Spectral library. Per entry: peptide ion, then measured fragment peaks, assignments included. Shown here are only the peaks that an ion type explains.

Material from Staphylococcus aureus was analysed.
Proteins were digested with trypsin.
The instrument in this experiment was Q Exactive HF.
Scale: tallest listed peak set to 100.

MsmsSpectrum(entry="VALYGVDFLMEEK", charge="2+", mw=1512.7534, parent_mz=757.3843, mzs=[120.081,129.103,130.087,136.076,143.118,147.113,157.098,157.134,171.113,185.129,217.137,221.092,233.165,235.108,245.132,249.160,258.145,261.090,261.160,263.103,272.125,276.156,277.155,284.197,320.161,334.176,362.172,374.173,376.187,387.187,390.133,405.196,419.193,435.188,476.287,503.216,504.283,507.226,536.239,649.324,796.392,911.418,1010.487,1067.509,1230.571], intensities=[28.3,22.1,10.0,71.5,56.2,16.6,4.8,11.2,100.0,8.6,3.1,10.8,6.2,6.3,3.7,32.7,17.1,9.3,13.9,14.6,10.4,17.6,11.2,27.2,7.8,11.5,5.8,5.0,23.5,23.2,6.7,11.1,6.8,10.1,3.2,3.0,8.4,4.9,35.7,17.7,20.1,18.9,8.1,32.7,15.0], annotation=["imm F","y(1)-18","y(1)-17","imm Y","a(2)","y(1)","GV internal","AL-28 internal","b(2)","AL internal","LM-28 internal","YG internal","FL-28 internal","DF-28 internal","LM internal","LY-28 internal","y(2)-18","ME internal","FL internal","DF internal","GVD internal","y(2)","LY internal","b(3)","YGV internal","LYG internal","VDF internal","LME internal","DFL internal","y(3)-18","MEE internal","y(3)","GVDF internal","YGVD internal","a(5)","LMEE internal","b(5)","DFLM internal","y(4)","y(5)","y(6)","y(7)","y(8)","y(9)","y(10)"])
Match confidence: confident

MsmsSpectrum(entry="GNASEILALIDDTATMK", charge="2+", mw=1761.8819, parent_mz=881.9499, mzs=[129.103,130.087,147.113,155.045,172.072,243.109,270.109,278.153,288.119,298.213,312.156,313.115,330.165,332.109,344.146,379.201,441.173,442.155,450.239,459.186,551.287,554.258,555.244,572.270,666.314,781.341,894.423,1007.508,1078.547,1191.622,1304.719], intensities=[18.9,19.7,33.9,19.5,90.4,43.4,40.3,32.1,22.8,33.8,18.3,14.6,28.4,14.2,14.6,51.2,25.9,21.8,33.8,17.2,68.1,24.0,23.7,17.6,46.6,59.1,65.6,55.1,77.4,100.0,19.1], annotation=["y(1)-18","y(1)-17","y(1)","b(2)-17","b(2)","b(3)","ASE-18 internal","y(2)","ASE internal","ILA internal","SEI-18 internal","b(4)-17","SEI internal","DDT internal","IDD internal","y(3)","b(5)-18","b(5)-17","y(4)","b(5)","y(5)","b(6)-18","b(6)-17","b(6)","y(6)","y(7)","y(8)","y(9)","y(10)","y(11)","y(12)"])
Match confidence: confident

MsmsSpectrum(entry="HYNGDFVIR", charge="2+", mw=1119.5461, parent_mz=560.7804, mzs=[86.097,110.072,112.087,120.081,136.076,158.092,172.072,175.119,213.159,219.149,247.144,271.176,273.135,278.114,287.099,288.203,301.130,320.124,370.245,387.271,397.162,419.193,434.167,450.162,534.340,587.220,649.366,706.389,734.289,803.406,820.431,966.469,983.495], intensities=[7.4,100.0,1.4,5.6,11.0,3.3,2.2,18.8,1.2,1.3,1.9,5.1,33.4,1.3,5.8,3.7,18.4,2.4,1.3,1.5,5.4,1.3,4.1,1.7,20.4,1.7,1.2,5.8,1.8,3.9,18.8,1.2,16.4], annotation=["imm L/I","imm H","imm R-17","imm F","imm Y","y(1)-17","NG internal","y(1)","VI internal","FV-28 internal","FV internal","y(2)-17","a(2)","YN internal","NGD internal","y(2)","b(2)","GDF internal","y(3)-17","y(3)","b(3)-18","GDFV internal","NGDF internal","YNGD internal","y(4)","b(5)","y(5)","y(6)","b(6)","y(7)-17","y(7)","y(8)-17","y(8)"])
Match confidence: confident

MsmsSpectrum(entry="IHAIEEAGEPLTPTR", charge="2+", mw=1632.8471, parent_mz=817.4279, mzs=[175.119,223.156,251.150,304.177,322.187,356.193,373.220,435.272,474.267,684.404,760.890,870.468,941.506,1052.547,1070.548,1199.591,1312.675,1383.712], intensities=[55.9,18.2,100.0,15.3,91.2,13.7,14.1,7.6,5.7,49.7,6.8,21.4,23.5,35.3,20.0,35.9,32.5,53.8], annotation=["y(1)","a(2)","b(2)","b(3)-18","b(3)","y(3)-17","y(3)","b(4)","y(4)","y(6)","y(14)(2+)","y(8)","y(9)","y(10)-18","y(10)","y(11)","y(12)","y(13)"])
Match confidence: confident

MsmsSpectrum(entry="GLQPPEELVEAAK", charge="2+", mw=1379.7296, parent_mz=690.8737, mzs=[101.071,102.055,129.102,130.086,143.118,147.113,171.113,200.140,201.123,218.150,289.187,299.172,324.155,356.144,418.230,453.198,469.228,493.264,517.299,541.791,566.282,597.309,630.382,665.350,697.344,759.424,888.467,985.520,1082.574], intensities=[100.0,8.6,10.4,7.3,37.6,10.9,17.5,2.9,49.6,5.0,6.0,5.1,4.3,10.7,6.0,10.1,7.2,10.1,3.9,14.0,10.8,2.2,4.3,9.7,2.0,4.6,4.8,12.4,16.4], annotation=["imm Q","imm E","y(1)-18","y(1)-17","a(2)","y(1)","b(2)","y(2)-18","y(2)-17","y(2)","y(3)","b(3)","PPE internal","PEE internal","y(4)","PPEE internal","PEEL internal","y(9)(2+)","y(5)","y(10)(2+)","PPEEL internal","y(11)-17(2+)","y(6)","PPEELV internal","PEELVE internal","y(7)","y(8)","y(9)","y(10)"])
Match confidence: confident

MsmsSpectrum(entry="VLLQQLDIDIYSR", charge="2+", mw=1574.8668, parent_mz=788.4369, mzs=[136.076,175.119,185.165,213.160,326.245,344.145,370.210,425.213,538.298,616.817,653.324,766.411,881.437,994.520,1104.568,1105.559,1122.580,1232.628,1233.610,1250.639,1251.636,1363.713], intensities=[100.0,43.4,80.7,85.7,10.6,8.7,17.3,18.9,64.7,9.3,31.9,45.6,43.5,53.4,10.4,19.5,35.4,10.9,23.2,11.1,14.1,10.9], annotation=["imm Y","y(1)","a(2)","b(2)","b(3)","DID internal","LQQ internal","y(3)","y(4)","y(10)-18(2+)","y(5)","y(6)","y(7)","y(8)","y(9)-18","y(9)-17","y(9)","y(10)-18","y(10)-17","y(10)","y(10)+i","y(11)"])
Match confidence: confident